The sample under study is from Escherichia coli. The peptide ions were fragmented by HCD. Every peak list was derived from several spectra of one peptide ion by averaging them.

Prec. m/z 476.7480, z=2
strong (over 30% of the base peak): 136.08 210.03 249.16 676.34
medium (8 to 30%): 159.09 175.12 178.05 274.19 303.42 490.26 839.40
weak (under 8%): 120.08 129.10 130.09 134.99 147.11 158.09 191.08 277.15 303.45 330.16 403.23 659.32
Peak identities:
136.08,imm(Y)
158.09,y_1-17
159.09,imm(W)
175.12,y_1
249.16,a_2
274.19,y_2
277.15,b_2
330.16,y_5-17^2+
403.23,y_3
490.26,y_4
659.32,y_5-17
676.34,y_5
839.40,y_6
Peptide candidates: {"IYWSEVR": 0.99}
Formula: C45H65N11O12
Monoisotopic mass: 951.4814 Da
Intensity explained: 59%